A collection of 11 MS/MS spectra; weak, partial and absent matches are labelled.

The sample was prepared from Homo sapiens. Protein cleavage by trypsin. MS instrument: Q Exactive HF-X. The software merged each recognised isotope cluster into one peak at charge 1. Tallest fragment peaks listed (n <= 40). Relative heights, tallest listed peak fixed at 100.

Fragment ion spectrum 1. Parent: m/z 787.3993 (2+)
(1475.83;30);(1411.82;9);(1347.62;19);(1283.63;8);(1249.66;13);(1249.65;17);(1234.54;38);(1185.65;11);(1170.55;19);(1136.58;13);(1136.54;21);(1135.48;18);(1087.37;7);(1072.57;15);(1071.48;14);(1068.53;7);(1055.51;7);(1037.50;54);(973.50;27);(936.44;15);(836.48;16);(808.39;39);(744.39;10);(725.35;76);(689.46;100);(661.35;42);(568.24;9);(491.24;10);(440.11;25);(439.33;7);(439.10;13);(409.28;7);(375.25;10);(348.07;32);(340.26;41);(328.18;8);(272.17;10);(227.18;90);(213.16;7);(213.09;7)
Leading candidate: ILIVTQT[+79.9663]PHYM[+15.9949]R[+6.0201]
Certainty: 99%
Modifications: phosphorylation on T7, oxidation on M11 and a heavy SILAC label on R12; Cleavages seen: 6 of 11; Organism: Homo sapiens
Fragment assignments:
m/z 213.16: internal IV
m/z 227.18: b2
m/z 328.18: y2
m/z 340.26: b3
m/z 439.33: b4
m/z 491.24: y3
m/z 568.24: y8^2
m/z 661.35: y5-CH4SO
m/z 725.35: y5
m/z 808.39: y6-H3PO4
m/z 936.44: y7-H3PO4
m/z 1037.50: y8-H3PO4
m/z 1071.48: y8-CH4SO
m/z 1135.48: y8
m/z 1170.55: y9-CH4SO
m/z 1234.54: y9
m/z 1249.65: y10-H3PO4
m/z 1283.63: y10-CH4SO
m/z 1347.62: y10

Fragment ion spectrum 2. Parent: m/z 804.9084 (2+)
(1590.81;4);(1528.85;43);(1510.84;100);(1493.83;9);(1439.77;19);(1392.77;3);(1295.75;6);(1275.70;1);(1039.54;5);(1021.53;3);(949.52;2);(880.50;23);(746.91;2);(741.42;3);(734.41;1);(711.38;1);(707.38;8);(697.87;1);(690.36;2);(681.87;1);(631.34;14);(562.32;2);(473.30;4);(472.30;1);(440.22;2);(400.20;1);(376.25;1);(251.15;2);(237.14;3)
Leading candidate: VHYR[+6.0201]S[+79.9663]PPLATGYR[+6.0201]
Certainty: 85%
Modifications: a heavy SILAC label on R4, phosphorylation on S5 and a heavy SILAC label on R13; Cleavages seen: 4 of 12; Organism: Homo sapiens
Fragment assignments:
m/z 237.14: b2
m/z 400.20: b3
m/z 562.32: b4
m/z 631.34: b5-H3PO4
m/z 880.50: y8
m/z 949.52: y9-H3PO4

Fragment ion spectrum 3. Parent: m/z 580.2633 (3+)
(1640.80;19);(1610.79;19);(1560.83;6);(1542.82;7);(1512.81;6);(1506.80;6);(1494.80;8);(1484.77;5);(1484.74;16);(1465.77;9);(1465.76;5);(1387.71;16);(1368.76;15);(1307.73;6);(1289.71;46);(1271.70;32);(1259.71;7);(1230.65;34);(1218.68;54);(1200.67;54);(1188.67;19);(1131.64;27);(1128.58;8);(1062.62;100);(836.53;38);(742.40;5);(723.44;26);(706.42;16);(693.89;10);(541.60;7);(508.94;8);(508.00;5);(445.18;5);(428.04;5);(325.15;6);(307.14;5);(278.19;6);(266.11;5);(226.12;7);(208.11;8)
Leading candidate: SS[+79.9663]PASS[+79.9663]PELPWR[+6.0201]PR[+6.0201]
Certainty: 65%
Alternatives: S[+79.9663]SPASS[+79.9663]PELPWR[+6.0201]PR[+6.0201] (prob. 25%)
The peaks do not settle the modification site.
Organism: Homo sapiens
Fragment assignments for the leading candidate:
m/z 278.19: y2
m/z 325.15: b4-H3PO4
m/z 693.89: y12-H3PO4^2
m/z 706.42: y5-NH3
m/z 723.44: y5
m/z 836.53: y6
m/z 1062.62: y8
m/z 1131.64: y9-H3PO4
m/z 1218.68: y10-H3PO4
m/z 1289.71: y11-H3PO4
m/z 1484.74: y12

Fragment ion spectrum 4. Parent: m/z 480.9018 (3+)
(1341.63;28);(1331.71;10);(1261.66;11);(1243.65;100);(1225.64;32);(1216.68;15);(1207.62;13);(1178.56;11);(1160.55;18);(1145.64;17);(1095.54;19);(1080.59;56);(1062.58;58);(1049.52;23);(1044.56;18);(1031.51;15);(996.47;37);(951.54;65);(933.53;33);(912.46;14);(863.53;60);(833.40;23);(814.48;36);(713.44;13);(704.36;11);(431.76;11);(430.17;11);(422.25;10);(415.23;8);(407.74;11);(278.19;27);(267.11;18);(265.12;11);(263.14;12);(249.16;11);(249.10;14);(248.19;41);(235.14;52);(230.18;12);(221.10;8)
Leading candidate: VYEHTSR[+6.0201]FS[+79.9663]PK[+4.0251]
Certainty: 90%
Alternatives: VYEHTS[+79.9663]R[+6.0201]FSPK[+4.0251] (prob. 10%)
The peaks do not settle the modification site.
Modifications: a heavy SILAC label on R7, phosphorylation on S9 and a SILAC label on K11; Cleavages seen: 5 of 10; Organism: Homo sapiens
Fragment assignments for the leading candidate:
m/z 230.18: y2-H2O
m/z 235.14: a2
m/z 248.19: y2
m/z 249.10: internal EH-H2O
m/z 263.14: b2
m/z 267.11: internal EH
m/z 430.17: internal YEH
m/z 713.44: y6-H3PO4
m/z 814.48: y7-H3PO4
m/z 912.46: y7
m/z 951.54: y8-H3PO4
m/z 1031.51: y8-H2O
m/z 1049.52: y8
m/z 1080.59: y9-H3PO4
m/z 1095.54: b9-H3PO4
m/z 1160.55: y9-H2O
m/z 1178.56: y9
m/z 1243.65: y10-H3PO4
m/z 1341.63: y10

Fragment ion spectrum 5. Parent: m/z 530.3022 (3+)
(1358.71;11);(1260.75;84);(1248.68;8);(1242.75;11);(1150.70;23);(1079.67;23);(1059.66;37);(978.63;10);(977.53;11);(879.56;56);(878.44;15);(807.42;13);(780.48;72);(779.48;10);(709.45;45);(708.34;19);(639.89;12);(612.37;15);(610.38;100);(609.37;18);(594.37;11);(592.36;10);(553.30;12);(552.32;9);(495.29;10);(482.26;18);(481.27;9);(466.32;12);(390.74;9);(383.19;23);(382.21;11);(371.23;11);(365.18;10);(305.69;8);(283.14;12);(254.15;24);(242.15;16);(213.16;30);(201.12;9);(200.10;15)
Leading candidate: VLQATVVAVGSGS[+79.9663]K[+4.0251]GK[+4.0251]
Certainty: 75%
Alternatives: VLQATVVAVGS[+79.9663]GSK[+4.0251]GK[+4.0251] (prob. 20%)
The peaks do not settle the modification site.
Organism: Homo sapiens
Fragment assignments for the leading candidate:
m/z 200.10: internal QA
m/z 201.12: internal TV
m/z 213.16: b2
m/z 242.15: internal LQ
m/z 305.69: y7-H3PO4^2
m/z 371.23: internal ATVV
m/z 390.74: y9-H3PO4^2
m/z 466.32: y5-H3PO4
m/z 495.29: b5-H2O
m/z 594.37: b6-H2O
m/z 610.38: y7-H3PO4
m/z 612.37: b6
m/z 639.89: y14-H3PO4^2
m/z 708.34: y7
m/z 709.45: y8-H3PO4
m/z 780.48: y9-H3PO4
m/z 807.42: y8
m/z 878.44: y9
m/z 879.56: y10-H3PO4
m/z 977.53: y10
m/z 978.63: y11-H3PO4
m/z 1079.67: y12-H3PO4
m/z 1150.70: y13-H3PO4
m/z 1248.68: y13
m/z 1358.71: y14-H2O

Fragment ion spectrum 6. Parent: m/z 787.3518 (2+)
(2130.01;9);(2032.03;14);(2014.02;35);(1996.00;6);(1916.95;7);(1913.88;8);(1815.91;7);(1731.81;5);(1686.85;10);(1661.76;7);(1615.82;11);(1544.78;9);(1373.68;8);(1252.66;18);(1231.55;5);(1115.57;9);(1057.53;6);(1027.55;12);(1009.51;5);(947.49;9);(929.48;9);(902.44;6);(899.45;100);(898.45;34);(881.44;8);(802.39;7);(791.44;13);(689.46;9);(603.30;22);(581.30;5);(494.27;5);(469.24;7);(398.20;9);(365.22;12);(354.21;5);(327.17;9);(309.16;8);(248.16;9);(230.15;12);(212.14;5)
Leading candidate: GSQGAQSS[+79.9663]PLSEPSR[+6.0201]
Certainty: 65%
Alternatives: GSQGAQS[+79.9663]SPLSEPSR[+6.0201] (prob. 25%)
The peaks do not settle the modification site.
Organism: Homo sapiens
Fragment assignments for the leading candidate:
m/z 365.22: y3
m/z 494.27: y4
m/z 581.30: y5
m/z 791.44: y7
m/z 947.49: y9-H3PO4

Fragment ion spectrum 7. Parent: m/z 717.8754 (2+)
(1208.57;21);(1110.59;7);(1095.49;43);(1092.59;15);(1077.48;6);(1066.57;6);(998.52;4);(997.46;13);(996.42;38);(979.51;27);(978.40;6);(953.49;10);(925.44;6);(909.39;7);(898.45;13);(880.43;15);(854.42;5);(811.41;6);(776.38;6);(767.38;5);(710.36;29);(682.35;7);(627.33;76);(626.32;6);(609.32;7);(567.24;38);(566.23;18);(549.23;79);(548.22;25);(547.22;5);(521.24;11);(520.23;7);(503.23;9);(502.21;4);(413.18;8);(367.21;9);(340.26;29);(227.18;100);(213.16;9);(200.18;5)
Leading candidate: LLIVSTT[+79.9663]PYSEK[+4.0251]
Certainty: 95%
Modifications: phosphorylation on T7 and a SILAC label on K12; Cleavages seen: 6 of 11; Organism: Homo sapiens
Fragment assignments:
m/z 213.16: internal IV
m/z 227.18: b2
m/z 340.26: b3
m/z 367.21: y3
m/z 609.32: y5-H2O
m/z 627.33: y5
m/z 710.36: y6-H3PO4
m/z 811.41: y7-H3PO4
m/z 898.45: y8-H3PO4
m/z 909.39: y7
m/z 978.40: y8-H2O
m/z 996.42: y8
m/z 1077.48: y9-H2O
m/z 1095.49: y9
m/z 1110.59: y10-H3PO4
m/z 1208.57: y10

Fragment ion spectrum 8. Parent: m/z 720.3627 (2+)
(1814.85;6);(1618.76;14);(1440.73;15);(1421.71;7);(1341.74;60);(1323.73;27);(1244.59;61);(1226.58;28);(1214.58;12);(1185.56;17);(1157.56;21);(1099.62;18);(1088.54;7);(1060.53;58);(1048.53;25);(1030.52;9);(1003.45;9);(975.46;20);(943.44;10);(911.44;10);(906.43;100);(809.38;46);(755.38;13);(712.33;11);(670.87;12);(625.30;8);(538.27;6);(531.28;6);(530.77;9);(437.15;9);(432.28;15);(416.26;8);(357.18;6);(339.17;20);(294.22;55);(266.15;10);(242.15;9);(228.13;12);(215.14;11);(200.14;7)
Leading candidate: RSSLSPPSSAYER picked at isotope +3
Certainty: 75%
Fragment assignments:
m/z 531.28: b5
m/z 538.27: y4
m/z 625.30: y5
m/z 712.33: y6
m/z 809.38: y7
m/z 906.43: y8
m/z 975.46: y9-H2O
m/z 1088.54: y10-H2O
m/z 1244.59: b12-H2O

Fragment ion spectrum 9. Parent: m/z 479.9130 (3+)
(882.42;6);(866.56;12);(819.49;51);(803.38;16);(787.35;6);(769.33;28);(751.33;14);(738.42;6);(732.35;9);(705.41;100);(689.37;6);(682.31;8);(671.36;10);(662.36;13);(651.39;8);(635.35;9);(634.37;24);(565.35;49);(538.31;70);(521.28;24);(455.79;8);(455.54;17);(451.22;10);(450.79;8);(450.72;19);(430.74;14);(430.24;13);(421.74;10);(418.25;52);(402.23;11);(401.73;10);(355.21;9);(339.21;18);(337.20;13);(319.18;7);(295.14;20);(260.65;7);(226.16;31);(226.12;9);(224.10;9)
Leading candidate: SR[+6.0201]S[+79.9663]VPSSLQASAR[+6.0201]
Certainty: 70%
Alternatives: S[+79.9663]R[+6.0201]SVPSSLQASAR[+6.0201] (prob. 25%)
The peaks do not settle the modification site.
Organism: Homo sapiens
Fragment assignments for the leading candidate:
m/z 260.65: y5-H2O^2
m/z 319.18: b3-H3PO4
m/z 339.21: y3
m/z 401.73: b8-H3PO4^2
m/z 418.25: b4-H3PO4
m/z 450.72: b8^2
m/z 521.28: y5-NH3
m/z 538.31: y5
m/z 634.37: y6-NH3
m/z 651.39: y6
m/z 682.31: b6-H2O
m/z 689.37: b7-H3PO4
m/z 738.42: y7
m/z 769.33: b7-H2O
m/z 787.35: b7
m/z 882.42: b8-H2O

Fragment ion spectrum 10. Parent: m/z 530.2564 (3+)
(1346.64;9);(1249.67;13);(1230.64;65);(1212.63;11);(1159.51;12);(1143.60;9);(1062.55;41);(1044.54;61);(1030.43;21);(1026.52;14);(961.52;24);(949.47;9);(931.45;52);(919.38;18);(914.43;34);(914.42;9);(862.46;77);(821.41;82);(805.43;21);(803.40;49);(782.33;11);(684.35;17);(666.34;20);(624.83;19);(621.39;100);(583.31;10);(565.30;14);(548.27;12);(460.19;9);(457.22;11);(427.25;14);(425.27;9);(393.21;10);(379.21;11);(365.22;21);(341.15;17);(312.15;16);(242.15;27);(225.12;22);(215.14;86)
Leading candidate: EISVIQHTS[+79.9663]SFEK[+4.0251]
Certainty: 45%
Alternatives: EISVIQHTSS[+79.9663]FEK[+4.0251] (prob. 40%); EISVIQHT[+79.9663]SSFEK[+4.0251] (prob. 10%)
The peaks do not settle the modification site.
Organism: Homo sapiens
Fragment assignments for the leading candidate:
m/z 215.14: a2
m/z 225.12: b2-H2O
m/z 312.15: b3-H2O
m/z 341.15: y5^2
m/z 379.21: internal IQH
m/z 427.25: y3
m/z 460.19: y7^2
m/z 583.31: y5-H3PO4
m/z 624.83: y11-H3PO4^2
m/z 684.35: y6-H3PO4
m/z 782.33: y6
m/z 821.41: y7-H3PO4
m/z 919.38: y7
m/z 949.47: y8-H3PO4
m/z 1030.43: y8-NH3
m/z 1062.55: y9-H3PO4
m/z 1346.64: y11

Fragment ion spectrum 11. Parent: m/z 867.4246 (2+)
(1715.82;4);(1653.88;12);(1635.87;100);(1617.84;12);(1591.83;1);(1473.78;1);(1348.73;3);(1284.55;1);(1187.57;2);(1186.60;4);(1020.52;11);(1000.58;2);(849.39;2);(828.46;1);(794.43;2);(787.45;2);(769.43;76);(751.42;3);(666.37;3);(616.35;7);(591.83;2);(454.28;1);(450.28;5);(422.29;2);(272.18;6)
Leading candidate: R[+6.0201]TSVPS[+79.9663]PEQPQPYR[+6.0201]
Certainty: 90%
Modifications: a heavy SILAC label on R1, phosphorylation on S6 and a heavy SILAC label on R14; Cleavages seen: 4 of 13; Organism: Homo sapiens
Fragment assignments:
m/z 450.28: b4
m/z 616.35: b6-H3PO4
m/z 666.37: y5
m/z 794.43: y6
m/z 1020.52: y8
m/z 1186.60: y10-H3PO4